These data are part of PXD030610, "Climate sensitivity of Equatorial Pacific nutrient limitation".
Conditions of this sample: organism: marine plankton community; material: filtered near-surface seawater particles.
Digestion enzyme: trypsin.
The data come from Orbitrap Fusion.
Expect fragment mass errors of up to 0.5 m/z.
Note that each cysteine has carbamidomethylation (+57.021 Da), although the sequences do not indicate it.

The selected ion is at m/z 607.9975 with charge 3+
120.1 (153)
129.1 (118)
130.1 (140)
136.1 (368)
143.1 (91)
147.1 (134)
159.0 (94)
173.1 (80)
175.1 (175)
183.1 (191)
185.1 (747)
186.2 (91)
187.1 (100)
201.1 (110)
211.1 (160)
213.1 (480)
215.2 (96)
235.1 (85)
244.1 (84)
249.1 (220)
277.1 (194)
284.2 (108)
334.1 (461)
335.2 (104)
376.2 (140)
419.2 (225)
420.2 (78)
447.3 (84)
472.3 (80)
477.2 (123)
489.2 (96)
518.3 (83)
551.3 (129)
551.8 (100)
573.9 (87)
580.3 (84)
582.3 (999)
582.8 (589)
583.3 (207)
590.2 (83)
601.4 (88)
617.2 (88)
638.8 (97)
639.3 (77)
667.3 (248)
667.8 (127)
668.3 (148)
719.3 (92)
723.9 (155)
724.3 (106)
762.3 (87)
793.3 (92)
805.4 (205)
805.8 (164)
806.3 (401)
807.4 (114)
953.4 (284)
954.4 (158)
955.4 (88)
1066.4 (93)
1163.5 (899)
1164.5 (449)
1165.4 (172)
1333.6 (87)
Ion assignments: {"y1 +R": 175.1, "y6": 719.3, "y7 +S": 806.3, "y8 +F": 953.4, "y8++": 477.2, "y9 +L": 1066.4, "y10 +P": 1163.5, "y10++": 582.3, "y11++ +L": 638.8, "y13++ +LG": 723.9, "y14++ +Y": 805.4, "b2 +IV": 213.1, "b3 +Y": 376.2, "a2": 185.1, "a5": 518.3, "y4 or b4": 489.2, "y12++ or b12++": 667.3, "y12 or b12": 1333.6, "imm F": 120.1, "imm Y": 136.1, "y7 isotope": 807.4, "y8 isotope": 954.4, "y10 isotope": 1164.5}
Peptide call: IVYLGLPLFSDDDAKR [confident, 99%]
Modified residues: none
Molecular formula: C84H132N20O25
Calculated monoisotopic mass: 1820.9672 Da
Precursor error: +1.9 ppm
Explained intensity: 54%
Bond coverage: 9 of 15
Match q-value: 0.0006
Precursor neutral mass: 1820.971 Da